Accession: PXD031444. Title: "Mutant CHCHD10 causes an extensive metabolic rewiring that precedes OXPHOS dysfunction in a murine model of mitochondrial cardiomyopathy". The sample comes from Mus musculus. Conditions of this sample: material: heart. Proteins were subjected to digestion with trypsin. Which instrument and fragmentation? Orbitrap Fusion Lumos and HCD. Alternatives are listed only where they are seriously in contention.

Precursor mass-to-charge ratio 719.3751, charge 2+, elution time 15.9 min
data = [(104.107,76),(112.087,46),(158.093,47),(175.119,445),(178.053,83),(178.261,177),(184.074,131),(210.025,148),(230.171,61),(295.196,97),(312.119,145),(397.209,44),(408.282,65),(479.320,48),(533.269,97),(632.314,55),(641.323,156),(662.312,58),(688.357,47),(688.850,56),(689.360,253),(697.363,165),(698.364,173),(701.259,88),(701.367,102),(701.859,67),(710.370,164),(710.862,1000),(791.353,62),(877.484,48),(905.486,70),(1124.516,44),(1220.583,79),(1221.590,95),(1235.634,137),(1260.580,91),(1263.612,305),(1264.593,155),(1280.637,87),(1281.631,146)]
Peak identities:
175.119 → y1
533.269 → y4
662.312 → y5
791.353 → y6
905.486 → b4
632.314 → b7(2+)
158.093 → y1-NH3
877.484 → a4
710.370 → p-H2O(2+)
710.862 → p-NH3(2+)
112.087 → Imm-R-NH3
Possible identities:
* [TMTpro]-WREEQTER - 99%
Mods: a TMTpro tag on the N-terminus
Chemical formula: C55[13C]7H97N17[15N]2O20
Error: +1.6 ppm
Backbone bonds with an ion: 4 of 7
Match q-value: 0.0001
Protein: Clathrin light chain A (Clta, O08585)
Residues: 112-119
Precursor neutral mass: 1436.736 Da
Residues the ladder does not order: W1-R2, Q5-E7